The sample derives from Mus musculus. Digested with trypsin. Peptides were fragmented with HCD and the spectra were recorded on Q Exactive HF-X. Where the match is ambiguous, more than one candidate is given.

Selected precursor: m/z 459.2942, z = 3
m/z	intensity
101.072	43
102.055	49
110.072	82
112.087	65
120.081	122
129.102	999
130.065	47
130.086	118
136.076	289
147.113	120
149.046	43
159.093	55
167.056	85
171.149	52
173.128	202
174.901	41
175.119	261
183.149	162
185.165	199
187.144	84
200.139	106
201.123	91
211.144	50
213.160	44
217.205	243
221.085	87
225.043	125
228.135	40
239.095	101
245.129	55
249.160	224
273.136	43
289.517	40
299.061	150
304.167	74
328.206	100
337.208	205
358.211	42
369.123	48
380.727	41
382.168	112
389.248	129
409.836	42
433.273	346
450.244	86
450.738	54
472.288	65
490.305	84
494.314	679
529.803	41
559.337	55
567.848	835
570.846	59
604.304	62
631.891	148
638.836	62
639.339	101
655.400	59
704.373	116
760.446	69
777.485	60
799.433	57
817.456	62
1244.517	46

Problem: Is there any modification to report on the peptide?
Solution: No modification to report.

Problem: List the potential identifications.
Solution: IKFPLPHRVLR
Probability: 99%

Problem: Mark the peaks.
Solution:
567.85  y9 2+
494.31  y8 2+
175.12  y1
631.89  y10 2+
120.08  F immonium
110.07  H immonium
112.09  R-NH3 immonium
777.49  y6
559.34  y9-NH3 2+
358.21  int. FPL

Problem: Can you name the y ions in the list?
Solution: y1, y6, y8, y9 and y10.

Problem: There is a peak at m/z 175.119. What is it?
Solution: Identity of m/z 175.119: y1 - the last residue (R), charge 1+.